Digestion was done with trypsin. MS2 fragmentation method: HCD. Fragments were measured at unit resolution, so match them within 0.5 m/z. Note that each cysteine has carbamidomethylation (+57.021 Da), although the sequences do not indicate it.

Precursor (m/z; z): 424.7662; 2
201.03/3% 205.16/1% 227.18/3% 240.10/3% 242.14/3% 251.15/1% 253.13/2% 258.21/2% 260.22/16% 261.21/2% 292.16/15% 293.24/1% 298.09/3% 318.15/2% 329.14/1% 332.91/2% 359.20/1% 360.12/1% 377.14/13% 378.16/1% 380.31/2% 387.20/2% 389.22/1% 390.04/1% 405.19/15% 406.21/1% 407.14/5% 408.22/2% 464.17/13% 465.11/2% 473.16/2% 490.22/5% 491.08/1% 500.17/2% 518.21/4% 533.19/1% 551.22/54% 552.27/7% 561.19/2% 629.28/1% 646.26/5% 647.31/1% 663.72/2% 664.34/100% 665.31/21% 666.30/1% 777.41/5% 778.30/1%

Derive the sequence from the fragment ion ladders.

Precursor at m/z 424.7662 and 2+, hence neutral mass 847.518 Da.

y ions, from the C-terminus, starting at water plus a proton (19.018):
y2 260.22: +241.20 = a gap (could be K/Q + L/I, in either order)
y3 407.14: +146.92 = F
y4 464.17: +57.03 = G
y5 551.22: +87.05 = S
y6 664.34: +113.12 = L/I
y7 777.41: +113.07 = L/I
From the final y ion to the full peptide (MH+): 71.12 = A

That gives ALLSGF[241.20]; these steps do not settle the rest. L = Leu or Ile.

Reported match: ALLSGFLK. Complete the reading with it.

- LK: calculated 241.179, observed 241.20
The peptide's calculated mass is 847.517 Da.

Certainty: near certain, 99%
Annotated peaks: 260.22 (y2) | 407.14 (y3) | 464.17 (y4) | 551.22 (y5) | 664.34 (y6) | 777.41 (y7) | 298.09 (b3) | 242.14 (y2-18) | 646.26 (y6-18) | 465.11 (y4 iso1) | 552.27 (y5 iso1) | 665.31 (y6 iso1) | 778.30 (y7 iso1)